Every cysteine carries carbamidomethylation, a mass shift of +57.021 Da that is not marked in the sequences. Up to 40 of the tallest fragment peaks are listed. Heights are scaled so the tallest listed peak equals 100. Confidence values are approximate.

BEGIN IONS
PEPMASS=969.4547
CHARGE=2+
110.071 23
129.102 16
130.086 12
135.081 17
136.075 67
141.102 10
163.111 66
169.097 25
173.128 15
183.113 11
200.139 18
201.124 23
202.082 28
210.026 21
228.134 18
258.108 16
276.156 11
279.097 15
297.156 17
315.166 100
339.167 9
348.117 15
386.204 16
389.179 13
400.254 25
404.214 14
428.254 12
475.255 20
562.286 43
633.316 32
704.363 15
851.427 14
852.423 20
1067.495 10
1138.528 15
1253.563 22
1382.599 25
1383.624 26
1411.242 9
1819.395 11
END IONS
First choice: LSNLQEDASEFAASAQEK [confident]
Elemental formula: C81H128N22O33; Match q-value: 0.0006; Observed mass: 1936.895 Da
Fragment matches: 129.102 y1-H2O | 130.086 y1-NH3 | 173.128 a2 | 183.113 b2-H2O | 200.139 int NL-CO | 201.124 b2 | 202.082 int SN | 228.134 int NL | 258.108 int QE | 276.156 y2 | 297.156 b3-H2O | 315.166 b3 | 386.204 y3-H2O | 400.254 a4 | 404.214 y3 | 428.254 b4 | 475.255 y4 | 562.286 y5 | 633.316 y6 | 704.363 y7 | 851.427 y8 | 1067.495 y10 | 1138.528 y11 | 1253.563 y12 | 1382.599 y13

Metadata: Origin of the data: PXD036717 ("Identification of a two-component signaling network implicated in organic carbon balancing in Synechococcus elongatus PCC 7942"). The sample was taken from Synechococcus elongatus PCC 7942 = FACHB-805. Conditions of this sample: strain: PCC 7942; material: cells; genotype: sucrose export strain (CscB-SPS); extract: streptavidin-enriched biotinylated proteins; comparison: RpaA-APEX2 bait versus parent strain without fusion. For digestion, trypsin was used. Mass spectrometer used: Q Exactive. Fragment peaks have been charge-reduced to 1+ wherever their charge could be determined.